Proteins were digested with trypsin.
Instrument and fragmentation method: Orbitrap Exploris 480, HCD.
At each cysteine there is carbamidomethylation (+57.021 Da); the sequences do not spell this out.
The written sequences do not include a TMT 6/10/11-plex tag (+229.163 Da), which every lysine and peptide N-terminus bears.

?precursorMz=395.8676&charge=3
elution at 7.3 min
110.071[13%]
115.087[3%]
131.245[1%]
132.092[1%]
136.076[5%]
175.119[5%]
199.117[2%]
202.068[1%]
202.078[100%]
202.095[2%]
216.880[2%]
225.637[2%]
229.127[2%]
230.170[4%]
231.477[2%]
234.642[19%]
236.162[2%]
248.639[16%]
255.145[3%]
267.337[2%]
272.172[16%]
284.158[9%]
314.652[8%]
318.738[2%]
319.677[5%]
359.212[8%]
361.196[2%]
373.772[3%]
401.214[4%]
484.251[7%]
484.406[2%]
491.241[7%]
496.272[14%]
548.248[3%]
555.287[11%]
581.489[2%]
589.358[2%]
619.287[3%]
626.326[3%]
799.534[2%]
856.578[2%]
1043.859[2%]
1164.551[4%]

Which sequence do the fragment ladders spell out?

Precursor m/z 395.8676, charge 3+, neutral mass 1184.581 Da.

y series, C-terminal residue first, counted from water plus a proton (19.018):
y1 175.119: +156.101 = R
y2 272.172: +97.053 = P
y3 401.214: +129.042 = E
y4 548.248: +147.034 = M(+15.99)
y5 619.287: +71.039 = A
Subtracting the last y ion from MH+: 566.30 = a gap, left open

Here is the b series, read from the N-terminus and starting from a proton (1.007):
b1 359.212: +358.205 = E with the terminal +229.16
b2 496.272: +137.060 = H

Joining the ladders at b 496.272 and y 619.287: 71.04 = A

EHAAM[+15.9949]EPR matches; calculated mass 1184.581 Da.

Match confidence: 99%
Peak assignments: immonium H (110.071), y1 (175.119), whole tag (230.170), b2++ (248.639), y2-NH3 (255.145), y2 (272.172), b3++ (284.158), b4++ (319.677), b1 (359.212), y3 (401.214), y4-CH4SO (484.251), b2 (496.272), y4 (548.248), y5-CH4SO (555.287), y5 (619.287), y6-CH4SO (626.326)